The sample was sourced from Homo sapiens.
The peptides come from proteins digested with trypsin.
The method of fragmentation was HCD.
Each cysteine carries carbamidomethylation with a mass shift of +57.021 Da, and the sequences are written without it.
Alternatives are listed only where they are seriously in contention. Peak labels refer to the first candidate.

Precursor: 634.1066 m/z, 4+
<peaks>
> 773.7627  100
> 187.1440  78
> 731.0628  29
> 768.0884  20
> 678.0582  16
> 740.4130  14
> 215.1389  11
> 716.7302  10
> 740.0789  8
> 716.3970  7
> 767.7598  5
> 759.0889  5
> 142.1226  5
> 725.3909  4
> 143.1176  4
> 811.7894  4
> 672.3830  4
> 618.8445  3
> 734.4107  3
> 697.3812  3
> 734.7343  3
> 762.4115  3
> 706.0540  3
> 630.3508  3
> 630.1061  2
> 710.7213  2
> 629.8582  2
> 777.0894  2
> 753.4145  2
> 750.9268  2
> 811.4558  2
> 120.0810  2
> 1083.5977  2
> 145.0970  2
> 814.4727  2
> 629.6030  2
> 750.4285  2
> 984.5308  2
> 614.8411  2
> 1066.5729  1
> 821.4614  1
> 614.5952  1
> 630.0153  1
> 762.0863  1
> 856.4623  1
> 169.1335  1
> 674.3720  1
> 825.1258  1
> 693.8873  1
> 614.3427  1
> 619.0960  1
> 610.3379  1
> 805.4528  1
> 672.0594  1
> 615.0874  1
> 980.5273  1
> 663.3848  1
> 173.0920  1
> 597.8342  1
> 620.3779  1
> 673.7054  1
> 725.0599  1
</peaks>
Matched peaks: y7 at 821.4614; y8 at 984.5308; y9 at 1083.5977; y11 2+ at 693.8873; y12 2+ at 750.4285; y13 2+ at 814.4727; y16 3+ at 678.0582; y17 3+ at 716.3970; y18 3+ at 740.0789; y19 3+ at 773.7627; y20 3+ at 811.4558; b2 at 215.1389; b18 3+ at 725.3909; y9-NH3 at 1066.5729; a2 at 187.1440; p-H2O 4+ at 629.6030; p-NH3 4+ at 629.8582; internal TA-CO at 145.0970; internal TA at 173.0920; imm. F at 120.0810; p-NH3 4+ M+1 at 630.1061; y17 3+ M+1 at 716.7302; y18 3+ M+1 at 740.4130; y12 2+ M+1 at 750.9268; y20 3+ M+1 at 811.7894
Likeliest peptide: TITADTFRKLFRVYSNFLRGK (prob. 0.99)
Modifications: none
Chemical formula: C117H185N33O30
Theoretical neutral mass: 2532.3965 Da
Explained intensity: 69%
Bond coverage: 12 of 20
From protein: Erythropoietin (EPO, P01588)
Stretches of unproven order: T6-R8, F11-R12, S15-L18, R19-K21